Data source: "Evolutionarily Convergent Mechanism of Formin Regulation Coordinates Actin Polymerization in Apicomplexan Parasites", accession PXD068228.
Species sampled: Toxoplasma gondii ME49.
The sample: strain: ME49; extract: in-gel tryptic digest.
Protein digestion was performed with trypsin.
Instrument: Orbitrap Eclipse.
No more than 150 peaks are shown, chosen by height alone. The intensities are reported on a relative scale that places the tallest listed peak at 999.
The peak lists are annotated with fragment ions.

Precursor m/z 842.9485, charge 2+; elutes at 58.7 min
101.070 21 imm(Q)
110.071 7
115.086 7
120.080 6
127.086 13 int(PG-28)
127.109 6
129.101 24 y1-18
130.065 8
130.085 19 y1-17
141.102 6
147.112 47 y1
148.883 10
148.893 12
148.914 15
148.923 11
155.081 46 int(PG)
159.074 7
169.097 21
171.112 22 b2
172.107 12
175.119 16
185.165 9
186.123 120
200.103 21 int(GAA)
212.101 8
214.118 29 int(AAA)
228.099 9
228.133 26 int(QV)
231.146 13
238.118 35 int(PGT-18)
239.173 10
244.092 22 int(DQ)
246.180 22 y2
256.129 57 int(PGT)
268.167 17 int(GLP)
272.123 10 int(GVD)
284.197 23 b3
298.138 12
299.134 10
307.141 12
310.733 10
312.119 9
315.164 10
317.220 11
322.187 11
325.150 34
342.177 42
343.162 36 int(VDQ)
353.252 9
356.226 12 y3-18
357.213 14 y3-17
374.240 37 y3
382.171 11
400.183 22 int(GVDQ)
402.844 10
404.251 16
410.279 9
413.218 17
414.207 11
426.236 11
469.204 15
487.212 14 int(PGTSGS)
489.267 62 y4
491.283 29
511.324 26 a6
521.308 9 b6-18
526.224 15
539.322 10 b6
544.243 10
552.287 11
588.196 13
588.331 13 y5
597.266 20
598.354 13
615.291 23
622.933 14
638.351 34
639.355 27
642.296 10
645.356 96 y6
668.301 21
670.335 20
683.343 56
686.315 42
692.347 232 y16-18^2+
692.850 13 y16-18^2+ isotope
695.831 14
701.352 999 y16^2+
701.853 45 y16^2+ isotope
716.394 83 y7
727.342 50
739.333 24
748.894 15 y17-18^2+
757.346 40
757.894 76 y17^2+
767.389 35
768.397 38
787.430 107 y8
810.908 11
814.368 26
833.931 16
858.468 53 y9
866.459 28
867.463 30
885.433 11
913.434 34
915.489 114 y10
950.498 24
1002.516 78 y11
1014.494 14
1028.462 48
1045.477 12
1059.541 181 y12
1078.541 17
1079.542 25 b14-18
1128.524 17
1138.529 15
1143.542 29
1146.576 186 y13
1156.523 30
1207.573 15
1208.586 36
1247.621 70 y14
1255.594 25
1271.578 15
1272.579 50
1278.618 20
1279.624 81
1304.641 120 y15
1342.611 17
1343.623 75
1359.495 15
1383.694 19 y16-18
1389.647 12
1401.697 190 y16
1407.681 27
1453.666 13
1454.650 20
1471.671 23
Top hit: LGLPGTSGSGAAAGVDQVK - 0.99
Elemental formula: C71H121N21O26; Calculated monoisotopic mass: 1683.8792 Da; Matched intensity: 64%; Cleavages seen: 17 of 18; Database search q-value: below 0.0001; From protein: RNA binding protein, putative (TGME49_203540, S8GNG2); Species: Toxoplasma gondii; Precursor neutral mass: 1683.882 Da